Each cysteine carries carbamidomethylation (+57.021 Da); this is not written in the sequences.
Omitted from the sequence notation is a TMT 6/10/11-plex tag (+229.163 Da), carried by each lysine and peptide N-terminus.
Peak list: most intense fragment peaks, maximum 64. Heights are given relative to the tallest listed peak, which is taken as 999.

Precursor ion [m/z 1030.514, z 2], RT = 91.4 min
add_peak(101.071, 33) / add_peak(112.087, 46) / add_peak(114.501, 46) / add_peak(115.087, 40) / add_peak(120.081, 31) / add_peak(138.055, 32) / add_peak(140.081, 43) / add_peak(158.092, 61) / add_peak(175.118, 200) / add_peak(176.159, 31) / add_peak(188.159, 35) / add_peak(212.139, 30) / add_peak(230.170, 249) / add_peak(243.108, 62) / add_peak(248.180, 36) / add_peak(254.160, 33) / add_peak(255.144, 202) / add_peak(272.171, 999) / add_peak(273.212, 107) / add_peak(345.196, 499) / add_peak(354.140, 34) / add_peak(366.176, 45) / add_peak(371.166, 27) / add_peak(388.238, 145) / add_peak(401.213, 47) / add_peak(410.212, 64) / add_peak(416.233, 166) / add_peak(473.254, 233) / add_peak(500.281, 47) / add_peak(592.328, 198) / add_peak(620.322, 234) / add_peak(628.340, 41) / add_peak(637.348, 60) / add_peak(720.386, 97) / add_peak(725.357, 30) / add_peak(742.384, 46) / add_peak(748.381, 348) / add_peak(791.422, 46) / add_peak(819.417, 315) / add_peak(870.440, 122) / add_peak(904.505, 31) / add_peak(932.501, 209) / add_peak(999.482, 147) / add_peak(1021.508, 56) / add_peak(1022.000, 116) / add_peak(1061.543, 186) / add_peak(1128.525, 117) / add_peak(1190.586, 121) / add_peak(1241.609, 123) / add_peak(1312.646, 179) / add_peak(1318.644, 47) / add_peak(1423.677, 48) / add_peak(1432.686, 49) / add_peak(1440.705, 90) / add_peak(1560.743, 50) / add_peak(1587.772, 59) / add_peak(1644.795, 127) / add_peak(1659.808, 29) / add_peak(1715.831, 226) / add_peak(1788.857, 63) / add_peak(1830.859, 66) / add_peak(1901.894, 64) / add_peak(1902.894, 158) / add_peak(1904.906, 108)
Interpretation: DAGFQALEEQNQVEPR [99%]
Formula: C85[13C]4H139N24[15N]O31; Monoisotopic mass: 2059.0173 Da; Intensity explained: 87%; Bonds covered: 15 of 15; Protein match: Golgi integral membrane protein 4 (Golim4, Q8BXA1)
Assigned peaks:
175.118: y1
272.171: y2
401.213: y3
500.281: y4
628.340: y5
742.384: y6
870.440: y7
999.482: y8
1128.525: y9
1241.609: y10
1312.646: y11
1440.705: y12
1587.772: y13
1644.795: y14
1715.831: y15
345.196: b1
416.233: b2
473.254: b3
620.322: b4
748.381: b5
819.417: b6
932.501: b7
1061.543: b8
1190.586: b9
1318.644: b10
1432.686: b11
1560.743: b12
1659.808: b13
1788.857: b14
158.092: y1-NH3
254.160: y2-H2O
255.144: y2-NH3
725.357: y6-NH3
1423.677: y12-NH3
388.238: a2
592.328: a4
720.386: a5
791.422: a6
904.505: a7
1021.508: prec-H2O 2+
1022.000: prec-NH3 2+
243.108: internal-QN
371.166: internal-QNQ
101.071: imm. Q
112.087: imm. R-NH3
120.081: imm. F
230.170: intact tag

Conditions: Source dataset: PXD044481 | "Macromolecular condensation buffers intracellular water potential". Sample organism: Mus musculus. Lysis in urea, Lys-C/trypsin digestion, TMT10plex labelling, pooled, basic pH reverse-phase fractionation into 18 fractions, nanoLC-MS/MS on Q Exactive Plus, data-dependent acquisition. The sample: material: primary lung fibroblasts; tmt channels: control, hypoosmotic, hyperosmotic, low temperature, high temperature (duplicates) mixed in one run. Protease used: trypsin. Fragmentation was carried out by HCD.